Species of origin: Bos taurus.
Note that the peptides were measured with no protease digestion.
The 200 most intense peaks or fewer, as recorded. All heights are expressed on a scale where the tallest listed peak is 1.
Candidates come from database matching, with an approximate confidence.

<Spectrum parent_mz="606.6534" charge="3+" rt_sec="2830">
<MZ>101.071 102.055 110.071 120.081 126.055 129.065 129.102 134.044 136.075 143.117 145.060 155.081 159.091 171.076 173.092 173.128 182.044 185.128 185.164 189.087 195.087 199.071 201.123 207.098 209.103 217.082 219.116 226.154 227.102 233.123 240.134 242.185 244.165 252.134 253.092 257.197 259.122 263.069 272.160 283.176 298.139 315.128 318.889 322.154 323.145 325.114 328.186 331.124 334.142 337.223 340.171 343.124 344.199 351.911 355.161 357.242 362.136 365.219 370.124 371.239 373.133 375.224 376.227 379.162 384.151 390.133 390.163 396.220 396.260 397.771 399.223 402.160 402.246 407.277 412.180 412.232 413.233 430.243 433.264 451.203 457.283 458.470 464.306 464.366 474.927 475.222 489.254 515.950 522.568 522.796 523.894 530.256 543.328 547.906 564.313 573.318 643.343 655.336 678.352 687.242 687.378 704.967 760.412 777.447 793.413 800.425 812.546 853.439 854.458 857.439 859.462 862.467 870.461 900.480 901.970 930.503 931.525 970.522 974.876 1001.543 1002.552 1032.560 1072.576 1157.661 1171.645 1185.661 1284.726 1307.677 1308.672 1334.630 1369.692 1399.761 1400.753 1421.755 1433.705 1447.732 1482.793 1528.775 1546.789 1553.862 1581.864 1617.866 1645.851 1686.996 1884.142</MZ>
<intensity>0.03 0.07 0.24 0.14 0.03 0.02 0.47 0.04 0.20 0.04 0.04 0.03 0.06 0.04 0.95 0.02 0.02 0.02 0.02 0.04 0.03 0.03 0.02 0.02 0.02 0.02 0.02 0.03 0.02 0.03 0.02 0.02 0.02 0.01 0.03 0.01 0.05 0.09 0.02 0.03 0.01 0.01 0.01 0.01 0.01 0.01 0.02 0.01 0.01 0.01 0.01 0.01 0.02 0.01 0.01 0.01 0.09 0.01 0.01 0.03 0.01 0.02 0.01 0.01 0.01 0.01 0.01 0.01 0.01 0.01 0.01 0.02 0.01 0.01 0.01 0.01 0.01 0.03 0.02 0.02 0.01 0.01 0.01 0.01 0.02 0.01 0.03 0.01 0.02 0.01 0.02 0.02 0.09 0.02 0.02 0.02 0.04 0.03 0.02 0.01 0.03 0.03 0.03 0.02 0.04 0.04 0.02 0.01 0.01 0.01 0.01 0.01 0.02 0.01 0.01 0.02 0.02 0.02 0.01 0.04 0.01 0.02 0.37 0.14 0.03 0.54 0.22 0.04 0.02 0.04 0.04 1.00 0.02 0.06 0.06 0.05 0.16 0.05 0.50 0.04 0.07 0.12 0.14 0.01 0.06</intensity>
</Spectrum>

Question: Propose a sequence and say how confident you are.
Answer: GPKFLKSGDAAIVDM[Oxidation]VPG
How sure: 99%
Close rivals: none close

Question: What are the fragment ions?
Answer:
120.081 immonium F
145.060 SG internal
155.081 b2
173.092 y2
185.128 AI internal
226.154 PK internal
242.185 LK internal
263.069 DM[Oxidation] internal
272.160 y3
283.176 b3
315.128 GDAA internal
328.186 IVD internal
331.124 SGDA internal
362.136 VDM[Oxidation] internal
399.223 AIVD internal
402.246 a4
412.232 b4-H2O
413.233 b4-H2O 13C
430.243 b4
475.222 IVDM[Oxidation] internal
543.328 b5
930.503 b9
1001.543 b10
1002.552 b10 13C
1072.576 b11
1157.661 a12
1185.661 b12
1284.726 b13
1399.761 b14
1400.753 b14 13C
1482.793 b15-CH4SO
1528.775 b15-H2O
1546.789 b15
1581.864 b16-CH4SO
1617.866 a16
1645.851 b16

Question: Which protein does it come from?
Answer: Elongation factor 1-alpha 1 (EEF1A1, P68103), residues 390 to 407 (shared; other genes: 4).

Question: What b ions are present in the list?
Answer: b2, b3, b4, b5, b9, b10, b11, b12, b13, b14, b15 and b16.